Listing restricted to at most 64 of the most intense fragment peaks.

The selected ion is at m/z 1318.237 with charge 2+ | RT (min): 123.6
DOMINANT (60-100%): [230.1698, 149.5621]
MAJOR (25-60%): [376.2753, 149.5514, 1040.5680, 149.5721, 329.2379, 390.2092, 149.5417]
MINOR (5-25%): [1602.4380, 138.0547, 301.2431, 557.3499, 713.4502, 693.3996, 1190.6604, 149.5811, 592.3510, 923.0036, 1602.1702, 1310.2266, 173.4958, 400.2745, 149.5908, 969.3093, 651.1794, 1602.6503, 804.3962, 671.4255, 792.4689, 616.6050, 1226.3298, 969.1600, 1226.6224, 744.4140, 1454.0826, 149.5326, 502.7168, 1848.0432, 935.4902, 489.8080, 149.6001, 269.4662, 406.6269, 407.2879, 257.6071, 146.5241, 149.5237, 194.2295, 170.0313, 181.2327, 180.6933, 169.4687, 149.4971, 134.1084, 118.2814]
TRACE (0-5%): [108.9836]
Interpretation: [+229.1629]-VLDRPGPPEGPLAVSEVTSEK[+229.1629] [90%]
Modifications: a TMT 6/10/11-plex tag on the N-terminus and a TMT 6/10/11-plex tag on K21
Molecular formula: C111[13C]8H197N27[15N]2O37
Explained intensity: 29%
Backbone bonds with an ion: 7 of 20
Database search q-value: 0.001
Stretches of unproven order: L2-D3, P5-E16, S19-E20
Identified fragments:
230.1698 whole tag
301.2431 a1
329.2379 b1
376.2753 y1
557.3499 b3
592.3510 y3
693.3996 y4
713.4502 b4
792.4689 y5

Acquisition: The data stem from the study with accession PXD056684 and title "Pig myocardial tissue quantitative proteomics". The sample material stems from Sus scrofa domesticus. Experimental condition: strain: Large White; material: myocardial tissue. The peptides come from proteins digested with trypsin. The fragmentation method was HCD, and the measurements were made on Orbitrap Fusion.